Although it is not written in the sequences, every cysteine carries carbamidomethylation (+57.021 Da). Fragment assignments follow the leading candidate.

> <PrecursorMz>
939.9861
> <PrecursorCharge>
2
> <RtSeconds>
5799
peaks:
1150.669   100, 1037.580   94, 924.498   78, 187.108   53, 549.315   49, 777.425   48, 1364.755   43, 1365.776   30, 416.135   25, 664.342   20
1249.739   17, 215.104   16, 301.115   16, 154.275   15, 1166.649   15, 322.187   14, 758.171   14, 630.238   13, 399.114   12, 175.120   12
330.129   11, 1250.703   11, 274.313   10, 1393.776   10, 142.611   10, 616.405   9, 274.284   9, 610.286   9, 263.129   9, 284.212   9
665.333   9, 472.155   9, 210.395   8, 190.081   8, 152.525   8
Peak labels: 175.120: y1 +R, 322.187: y2 +F, 549.315: y4 +NI, 664.342: y5 +D, 777.425: y6 +I, 924.498: y7 +F, 1037.580: y8 +L, 1150.669: y9 +L, 1249.739: y10 +V, 1364.755: y11 +D, 215.104: b2 +DV, 330.129: b3 +D, 630.238: b6 +GQD, 187.108: a2, 301.115: DGQ internal
Potential peptides:
#1 DVDGQDVLLFIDNIFR [99%]
Modified residues: none; Formula: C85H131N21O27; Calculated mass: 1877.9523 Da; Precursor mass error: +2.8 ppm; Explained intensity: 71%; Bonds covered: 12 of 15; Protein match: ATP synthase subunit beta (ATPsynbetaL, Q8T4C4); Location: 339-354; Species: Drosophila melanogaster; Order not fixed by the main ion series: D1-V2, G4-Q5, N13-I14

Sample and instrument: The sample is from Drosophila melanogaster. Sample conditions: material: flight muscle. The enzyme used for digestion was trypsin. Instrument: Q Exactive HF; fragmentation: HCD.